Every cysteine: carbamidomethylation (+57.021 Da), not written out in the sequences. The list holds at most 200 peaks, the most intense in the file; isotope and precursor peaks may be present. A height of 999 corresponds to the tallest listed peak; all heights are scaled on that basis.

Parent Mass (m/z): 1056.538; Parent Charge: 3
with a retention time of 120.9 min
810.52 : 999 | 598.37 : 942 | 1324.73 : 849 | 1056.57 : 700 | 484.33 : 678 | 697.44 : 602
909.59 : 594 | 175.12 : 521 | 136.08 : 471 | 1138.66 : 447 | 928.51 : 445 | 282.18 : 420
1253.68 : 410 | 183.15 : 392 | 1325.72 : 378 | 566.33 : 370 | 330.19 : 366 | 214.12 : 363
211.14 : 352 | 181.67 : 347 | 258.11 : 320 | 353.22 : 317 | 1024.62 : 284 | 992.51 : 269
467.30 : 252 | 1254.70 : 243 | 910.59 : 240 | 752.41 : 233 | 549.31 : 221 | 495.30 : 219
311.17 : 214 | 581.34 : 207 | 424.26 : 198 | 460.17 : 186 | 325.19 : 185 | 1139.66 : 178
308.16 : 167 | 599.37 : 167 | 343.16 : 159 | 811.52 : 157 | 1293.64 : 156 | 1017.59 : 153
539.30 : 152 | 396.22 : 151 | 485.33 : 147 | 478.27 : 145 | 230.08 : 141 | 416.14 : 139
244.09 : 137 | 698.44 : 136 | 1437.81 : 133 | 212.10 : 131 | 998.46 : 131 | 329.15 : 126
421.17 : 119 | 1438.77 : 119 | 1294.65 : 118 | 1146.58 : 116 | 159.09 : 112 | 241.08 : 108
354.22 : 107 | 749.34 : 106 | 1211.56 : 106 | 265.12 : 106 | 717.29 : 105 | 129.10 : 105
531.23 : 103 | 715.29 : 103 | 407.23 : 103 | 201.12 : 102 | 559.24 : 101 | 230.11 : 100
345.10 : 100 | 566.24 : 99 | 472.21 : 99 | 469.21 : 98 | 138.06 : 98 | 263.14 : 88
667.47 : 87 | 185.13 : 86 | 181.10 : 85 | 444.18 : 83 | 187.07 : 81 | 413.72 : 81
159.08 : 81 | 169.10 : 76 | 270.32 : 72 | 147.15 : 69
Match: VNPLAAWTDQDVQEYIADNDVLVNPLVR (0.99)
Molecular formula: C141H219N37O46 | Calculated monoisotopic mass: 3166.5935 Da | Share of listed intensity explained: 72% | Protein: Adenosine 5'-phosphosulfate reductase (cysH, P9WIK3) | Taxon: Mycobacterium tuberculosis | Residues the ladder does not order: V1-N2, T8-D11, V12-Y15, P25-V27
Explained peaks: imm. Y (136.08) | int AD-CO (159.08) | imm. W (159.09) | y1 (175.12) | int PL-CO (183.15) | int AD (187.07) | int PL (211.14) | int NP (212.10) | b2 (214.12) | int DN (230.08) | int QE-CO (230.11) | int DQ (244.09) | int QE (258.11) | int PLA (282.18) | b3 (311.17) | int NPL (325.19) | int NDV (329.15) | int QDV (343.16) | int DND (345.10) | int PLAA (353.22) | int PLAA isotope (354.22) | b4-NH3 (407.23) | int ADND (416.14) | int QEY (421.17) | b4 (424.26) | int TDQD (460.17) | y4-NH3 (467.30) | int DVQE (472.21) | b5-NH3 (478.27) | y4 (484.33) | y4 isotope (485.33) | b5 (495.30) | int PLAAW (539.30) | b6-NH3 (549.31) | b6 (566.33) | y5-NH3 (581.34) | y5 (598.37) | y5 isotope (599.37) | y6 (697.44) | y6 isotope (698.44) | b7 (752.41) | y7 (810.52) | y8 (909.59) | y8 isotope (910.59) | y9 (1024.62) | y10 (1138.66) | y10 isotope (1139.66) | b11 (1211.56) | y11 (1253.68) | y12 (1324.73) | y12 isotope (1325.72) | y13 (1437.81)

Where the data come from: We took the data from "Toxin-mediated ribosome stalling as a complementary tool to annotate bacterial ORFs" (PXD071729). organism=Mycobacterium tuberculosis H37Rv. The digestion used trypsin. Data acquired on Orbitrap Eclipse.